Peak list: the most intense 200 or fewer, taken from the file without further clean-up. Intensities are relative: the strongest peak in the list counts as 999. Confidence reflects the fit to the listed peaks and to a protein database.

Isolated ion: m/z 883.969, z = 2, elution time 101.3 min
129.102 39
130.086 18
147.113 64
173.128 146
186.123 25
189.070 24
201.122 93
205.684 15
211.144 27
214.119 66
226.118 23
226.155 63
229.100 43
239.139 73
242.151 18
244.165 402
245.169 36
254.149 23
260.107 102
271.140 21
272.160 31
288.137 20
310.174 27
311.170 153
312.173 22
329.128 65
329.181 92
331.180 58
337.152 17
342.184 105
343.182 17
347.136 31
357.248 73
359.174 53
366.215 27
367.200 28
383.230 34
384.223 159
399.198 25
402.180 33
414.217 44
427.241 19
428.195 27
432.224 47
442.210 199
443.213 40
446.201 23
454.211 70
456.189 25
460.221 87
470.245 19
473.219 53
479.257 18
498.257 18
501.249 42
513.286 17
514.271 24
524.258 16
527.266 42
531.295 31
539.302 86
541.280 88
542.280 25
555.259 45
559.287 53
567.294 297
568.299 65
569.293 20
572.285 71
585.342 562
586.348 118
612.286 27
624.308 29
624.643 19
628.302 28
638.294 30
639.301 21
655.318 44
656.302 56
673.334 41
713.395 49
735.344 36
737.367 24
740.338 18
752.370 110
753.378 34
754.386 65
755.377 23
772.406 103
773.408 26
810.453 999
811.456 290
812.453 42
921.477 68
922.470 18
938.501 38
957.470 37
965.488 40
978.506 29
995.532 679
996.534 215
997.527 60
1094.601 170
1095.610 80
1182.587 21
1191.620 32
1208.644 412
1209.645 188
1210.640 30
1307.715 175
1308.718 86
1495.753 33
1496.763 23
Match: SIAGMVNVGQPGAPMLPK
Est. probability: 0.99
Theoretical neutral mass: 1765.9219 Da
Cleavages seen: 14 of 17
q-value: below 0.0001
Neutral mass: 1765.923 Da
Order taken from the database: S1-I2, G12-A13, P14-M15
Interpreted peaks: 129.102 = y(1)-H2O, 130.086 = y(1)-NH3, 147.113 = y(1), 173.128 = a(2), 186.123 = internal-VN-CO, 189.070 = internal-GM, 201.122 = b(2), 211.144 = internal-LP, 214.119 = internal-VN, 226.118 = internal-QP, 226.155 = y(2)-H2O, 229.100 = internal-PM, 242.151 = internal-IAG, 244.165 = y(2), 245.169 = y(2)+i, 254.149 = b(3)-H2O, 260.107 = internal-AGM, 271.140 = internal-NVG, 272.160 = b(3), 288.137 = internal-GMV, 311.170 = b(4)-H2O, 312.173 = b(4)-H2O+i, 329.181 = b(4), 342.184 = internal-PML, 357.248 = y(3), 359.174 = internal-AGMV, 399.198 = internal-NVGQ, 402.180 = internal-GMVN, 432.224 = a(5), 442.210 = b(5)-H2O, 443.213 = b(5)-H2O+i, 454.211 = internal-PGAPM, 460.221 = b(5), 531.295 = a(6), 541.280 = b(6)-H2O, 542.280 = b(6)-H2O+i, 559.287 = b(6), 567.294 = internal-PGAPML, 568.299 = internal-PGAPML+i, 585.342 = y(5), 586.348 = y(5)+i, 655.318 = b(7)-H2O, 656.302 = b(7)-NH3, 673.334 = b(7), 713.395 = y(7), 754.386 = b(8)-H2O, 755.377 = b(8)-NH3, 772.406 = b(8), 773.408 = b(8)+i, 810.453 = y(8), 811.456 = y(8)+i, 812.453 = y(8)+2i, 921.477 = y(9)-NH3, 938.501 = y(9), 957.470 = b(10), 978.506 = y(10)-NH3, 995.532 = y(10), 996.534 = y(10)+i, 1094.601 = y(11), 1095.610 = y(11)+i, 1182.587 = b(13), 1191.620 = y(12)-NH3, 1208.644 = y(12), 1209.645 = y(12)+i, 1210.640 = y(12)+2i, 1307.715 = y(13), 1308.718 = y(13)+i, 1495.753 = y(15), 1496.763 = y(15)+i

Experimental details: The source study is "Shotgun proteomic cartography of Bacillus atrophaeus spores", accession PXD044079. The sample was taken from Bacillus atrophaeus ATCC 9372. Conditions of this sample: strain: ATCC 9372; material: spores; extract: SDS-PAGE single band, trypsin digest. Peptides were produced with trypsin as the protease. Instrument used: Q Exactive HF.